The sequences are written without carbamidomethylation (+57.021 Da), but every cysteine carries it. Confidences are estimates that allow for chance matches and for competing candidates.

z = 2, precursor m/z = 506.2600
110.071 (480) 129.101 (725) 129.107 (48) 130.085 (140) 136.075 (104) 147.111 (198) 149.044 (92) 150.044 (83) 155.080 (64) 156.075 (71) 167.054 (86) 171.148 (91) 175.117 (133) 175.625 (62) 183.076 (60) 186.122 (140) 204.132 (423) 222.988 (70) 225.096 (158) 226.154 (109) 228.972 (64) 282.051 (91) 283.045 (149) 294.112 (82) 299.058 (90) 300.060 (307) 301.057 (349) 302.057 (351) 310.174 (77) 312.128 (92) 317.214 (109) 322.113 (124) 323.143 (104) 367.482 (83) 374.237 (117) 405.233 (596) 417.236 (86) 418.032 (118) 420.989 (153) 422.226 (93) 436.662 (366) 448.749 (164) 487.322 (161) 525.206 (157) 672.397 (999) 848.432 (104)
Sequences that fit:
* N(+0.98)SHGQLGLGK [firm, 99%]
PTMs: deamidation on N1 | Neutral mass: 1010.505 Da | Residues whose order the peaks leave open: G4-Q5
Matched peaks: 110.07: Imm-H, 129.10: y1-H2O, 130.09: y1-NH3, 147.11: y1, 186.12: y2-H2O, 204.13: y2, 225.10: internal SH, 312.13: a3, 317.21: y3, 322.11: b3-H2O, 323.14: internal HGQ, 374.24: y4, 405.23: y8²⁺, 448.75: y9²⁺, 487.32: y5, 525.21: b5, 672.40: y7

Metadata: Organism: Homo sapiens. Digested with trypsin. Fragmentation | HCD.